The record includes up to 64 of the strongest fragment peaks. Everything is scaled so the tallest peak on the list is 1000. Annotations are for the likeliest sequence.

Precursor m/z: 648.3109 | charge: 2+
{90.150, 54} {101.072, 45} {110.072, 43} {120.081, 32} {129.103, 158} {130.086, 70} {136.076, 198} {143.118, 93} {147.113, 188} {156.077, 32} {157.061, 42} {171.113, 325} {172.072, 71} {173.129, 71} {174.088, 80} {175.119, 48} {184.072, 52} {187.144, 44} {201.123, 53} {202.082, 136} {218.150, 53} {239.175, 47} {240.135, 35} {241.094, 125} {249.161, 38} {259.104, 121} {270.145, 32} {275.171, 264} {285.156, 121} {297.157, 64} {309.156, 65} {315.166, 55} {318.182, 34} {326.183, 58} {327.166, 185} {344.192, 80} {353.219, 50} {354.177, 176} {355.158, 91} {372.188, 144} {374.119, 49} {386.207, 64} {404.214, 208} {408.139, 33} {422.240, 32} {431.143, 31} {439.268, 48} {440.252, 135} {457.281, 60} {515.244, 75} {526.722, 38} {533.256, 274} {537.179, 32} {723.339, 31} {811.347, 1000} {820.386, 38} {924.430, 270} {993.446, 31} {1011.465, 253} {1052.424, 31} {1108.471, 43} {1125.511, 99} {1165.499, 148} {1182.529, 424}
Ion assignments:
129.10  y1-H2O
130.09  y1-NH3
136.08  imm(Y)
143.12  a2
147.11  y1
171.11  b2
172.07  int GN
174.09  int NS-CO
184.07  int NS-H2O
201.12  y2-NH3
202.08  int NS
218.15  y2
241.09  int GNS-H2O
259.10  int GNS
275.17  y3
285.16  b3
297.16  int NSL-H2O
315.17  int NSL
344.19  a4
354.18  b4-H2O
355.16  b4-NH3
372.19  b4
374.12  int DEE
386.21  y4-H2O
404.21  y4
408.14  int YDE
431.14  int DEEG
515.24  y5-H2O
533.26  y5
537.18  int YDEE
811.35  y7
924.43  y8
993.45  y9-H2O
1011.47  y9
1108.47  y10-NH3
1125.51  y10
1165.50  y11-NH3
1182.53  y11
Suggested sequence: IGNSLYDEEGAK, 99%
Formula: C55H86N14O22; Calculated monoisotopic mass: 1294.6041 Da; Mass error: +2.4 ppm; Cleavages seen: 10 of 11; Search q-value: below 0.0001

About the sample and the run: The protein sample was treated with trypsin for digestion. Fragment ions were generated by HCD.